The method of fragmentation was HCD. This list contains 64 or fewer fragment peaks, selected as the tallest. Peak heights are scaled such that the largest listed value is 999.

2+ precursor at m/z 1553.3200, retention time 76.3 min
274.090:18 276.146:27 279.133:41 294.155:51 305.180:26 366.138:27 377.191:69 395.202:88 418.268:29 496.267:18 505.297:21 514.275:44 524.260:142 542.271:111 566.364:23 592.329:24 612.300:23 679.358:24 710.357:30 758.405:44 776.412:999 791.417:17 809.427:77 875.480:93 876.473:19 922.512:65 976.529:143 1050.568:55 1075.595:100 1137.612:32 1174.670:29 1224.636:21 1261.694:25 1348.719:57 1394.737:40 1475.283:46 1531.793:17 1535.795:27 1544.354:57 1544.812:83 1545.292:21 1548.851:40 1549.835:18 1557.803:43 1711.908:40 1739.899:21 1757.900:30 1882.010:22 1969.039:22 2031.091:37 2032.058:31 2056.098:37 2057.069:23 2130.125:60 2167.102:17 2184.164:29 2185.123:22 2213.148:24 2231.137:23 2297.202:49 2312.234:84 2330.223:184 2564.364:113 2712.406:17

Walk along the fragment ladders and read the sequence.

The uncharged mass of the precursor at m/z 1553.3200 (2+) is 3104.625 Da.

y ladder, starting at 19.018 for water plus a proton, read from the C-terminus:
y? 305.180: +286.162 = an unassigned stretch
y? 418.268: +113.088 = L/I
y? 505.297: +87.029 = S
y? 592.329: +87.032 = S
y? 679.358: +87.029 = S
y? 776.412: +97.054 = P
y? 875.480: +99.068 = V
y? 976.529: +101.049 = T
y? 1075.595: +99.066 = V
y? 1174.670: +99.075 = V
y? 1261.694: +87.024 = S
y? 1348.719: +87.025 = S
y? 1548.851: +200.132 = a mass that would fit L/I + S, or T + V
y? 1711.908: +163.057 = Y
y? 1882.010: +170.102 = a mass that would fit A + V, or G + L/I
y? 1969.039: +87.029 = S
y? 2297.202: +328.163 = an unassigned stretch
y? 2564.364: +267.162 = an unassigned stretch
What remains between the final y ion and the whole peptide (MH+)? 541.27 = an unassigned stretch

The b ions, taken from the N-terminus, build up from a proton (1.007):
b? 294.155: +293.148 = a mass that would fit H + R
b? 395.202: +101.047 = T
b? 542.271: +147.069 = F
b? 710.357: +168.086 = a mass that would fit A + P
b? 809.427: +99.070 = V
b? 922.512: +113.085 = L/I
b? 1050.568: +128.056 = Q
b? 1137.612: +87.044 = S
b? 1224.636: +87.024 = S
b? 1394.737: +170.101 = a mass that would fit A + V, or G + L/I
b? 1557.803: +163.066 = Y
b? 1757.900: +200.097 = a mass that would fit A + E, or L/I + S, or T + V
b? 2231.137: +473.237 = an unassigned stretch
b? 2330.223: +99.086 = V

So far the sequence reads {293.148}TF{168.086}VLQSS{170.101}Y{200.097}SSVVTVPSSSL{286.162}, with masses in place of the unread parts. Mass does not tell L from I, so L stands for either.

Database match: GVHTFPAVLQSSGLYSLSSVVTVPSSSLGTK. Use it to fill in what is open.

293.148: GVH, 293.149 by calculation
168.086: PA, 168.090 by calculation
170.101: GL, 170.106 by calculation
200.097: SL, 200.116 by calculation
286.162: GTK, 286.164 by calculation
The peptide's calculated mass is 3104.639 Da.

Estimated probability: 0.99
Assignments: 305.180: y3, 418.268: y4, 505.297: y5, 592.329: y6, 679.358: y7, 776.412: y8, 875.480: y9, 976.529: y10, 1075.595: y11, 1174.670: y12, 1261.694: y13, 1348.719: y14, 1548.851: y16, 1711.908: y17, 1882.010: y19, 1969.039: y20, 2056.098: y21, 2184.164: y22, 2297.202: y23, 2564.364: y26, 1475.283: y29^2, 294.155: b3, 395.202: b4, 542.271: b5, 710.357: b7, 809.427: b8, 922.512: b9, 1050.568: b10, 1137.612: b11, 1224.636: b12, 1394.737: b14, 1557.803: b15, 1757.900: b17, 2130.125: b21, 2231.137: b22, 2330.223: b23, 758.405: y8-H2O, 1531.793: y16-NH3, 2167.102: y22-NH3, 276.146: b3-H2O, 377.191: b4-H2O, 524.260: b5-H2O, 791.417: b8-H2O, 1739.899: b17-H2O, 2213.148: b22-H2O, 2312.234: b23-H2O, 514.275: a5, 1544.812: p-NH3^2